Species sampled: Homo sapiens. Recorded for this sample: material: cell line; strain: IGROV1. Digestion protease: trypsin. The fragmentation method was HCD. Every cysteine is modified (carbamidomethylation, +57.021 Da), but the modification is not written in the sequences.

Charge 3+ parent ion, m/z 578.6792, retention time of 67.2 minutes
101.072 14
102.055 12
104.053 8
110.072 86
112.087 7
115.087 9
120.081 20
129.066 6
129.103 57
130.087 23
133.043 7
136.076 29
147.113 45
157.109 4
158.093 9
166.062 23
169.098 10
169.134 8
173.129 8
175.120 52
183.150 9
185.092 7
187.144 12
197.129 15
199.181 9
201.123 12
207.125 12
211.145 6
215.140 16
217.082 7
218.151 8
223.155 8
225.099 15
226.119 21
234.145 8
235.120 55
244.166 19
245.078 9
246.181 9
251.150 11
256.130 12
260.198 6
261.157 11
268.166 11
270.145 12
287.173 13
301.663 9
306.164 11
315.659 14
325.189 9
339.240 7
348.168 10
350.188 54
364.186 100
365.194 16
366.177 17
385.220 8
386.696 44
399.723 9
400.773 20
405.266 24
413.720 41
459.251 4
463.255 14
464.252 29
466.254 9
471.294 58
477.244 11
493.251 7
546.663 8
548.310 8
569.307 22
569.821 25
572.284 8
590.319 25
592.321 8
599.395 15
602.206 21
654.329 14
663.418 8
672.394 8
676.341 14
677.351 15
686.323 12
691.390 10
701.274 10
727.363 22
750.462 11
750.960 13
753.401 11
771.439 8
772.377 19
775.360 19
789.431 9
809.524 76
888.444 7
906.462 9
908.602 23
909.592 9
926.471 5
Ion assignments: 101.072 is imm Q, 110.072 is imm H, 129.103 is y1-H2O, 130.087 is y1-NH3, 147.113 is y1, 207.125 is a2, 235.120 is b2, 246.181 is y2, 325.189 is int. PQV, 339.240 is int. PIK, 364.186 is b7 2+, 405.266 is y7 2+, 413.720 is b8 2+, 463.255 is b9 2+, 471.294 is y4, 599.395 is y5, 663.418 is int. PIKPQV, 727.363 is b7, 750.462 is y14 2+, 750.960 is y14 2+ isotope, 809.524 is y7, 908.602 is y8
Top candidate: PHLANGHVVPIKPQVK (99%)
Mods: none
Monoisotopic mass: 1733.0101 Da
Mass error: +3.3 ppm
Bond coverage: 8 of 15
From protein: Mitotic interactor and substrate of PLK1 (MISP, Q8IVT2)
Residues: 237-252